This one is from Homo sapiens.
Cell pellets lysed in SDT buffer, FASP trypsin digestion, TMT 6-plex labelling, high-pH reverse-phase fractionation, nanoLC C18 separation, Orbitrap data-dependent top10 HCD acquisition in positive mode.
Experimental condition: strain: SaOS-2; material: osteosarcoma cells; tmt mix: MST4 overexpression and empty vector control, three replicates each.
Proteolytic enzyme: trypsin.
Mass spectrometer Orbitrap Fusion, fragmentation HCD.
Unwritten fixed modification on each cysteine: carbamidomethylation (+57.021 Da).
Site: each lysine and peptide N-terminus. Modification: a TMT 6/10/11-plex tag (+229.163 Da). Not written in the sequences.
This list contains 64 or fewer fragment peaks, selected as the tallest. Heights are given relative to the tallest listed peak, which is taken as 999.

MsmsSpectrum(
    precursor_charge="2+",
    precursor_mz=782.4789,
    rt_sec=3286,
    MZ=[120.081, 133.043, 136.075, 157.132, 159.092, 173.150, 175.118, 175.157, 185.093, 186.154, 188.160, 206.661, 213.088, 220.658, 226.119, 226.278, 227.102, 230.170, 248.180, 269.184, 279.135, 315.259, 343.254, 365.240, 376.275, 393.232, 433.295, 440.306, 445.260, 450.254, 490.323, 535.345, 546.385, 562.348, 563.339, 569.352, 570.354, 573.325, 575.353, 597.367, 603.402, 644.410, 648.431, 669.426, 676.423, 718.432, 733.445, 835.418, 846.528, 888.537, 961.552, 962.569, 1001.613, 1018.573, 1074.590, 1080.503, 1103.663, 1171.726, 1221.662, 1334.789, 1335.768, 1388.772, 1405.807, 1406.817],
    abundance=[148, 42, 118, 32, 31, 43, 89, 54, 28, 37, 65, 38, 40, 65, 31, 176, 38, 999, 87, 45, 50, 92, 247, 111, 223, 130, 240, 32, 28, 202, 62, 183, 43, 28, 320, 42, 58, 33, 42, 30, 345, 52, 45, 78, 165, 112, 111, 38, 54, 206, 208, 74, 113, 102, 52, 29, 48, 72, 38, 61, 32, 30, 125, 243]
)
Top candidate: YGLIGLN(deam)GIGK - 99%
Formula: C67[13C]8H124N14[15N]2O19
Neutral mass: 1562.943 Da
Order taken from the database: none
Ion assignments:
136.075	Imm-Y
230.170	cleaved tag
365.240	a1
376.275	y1
393.232	b1
433.295	y2
450.254	b2
535.345	a3
546.385	y3
563.339	b3
603.402	y4
648.431	a4
676.423	b4
718.432	y5
733.445	b5
846.528	b6
888.537	y7
961.552	b7
1001.613	y8
1018.573	b8
1171.726	y10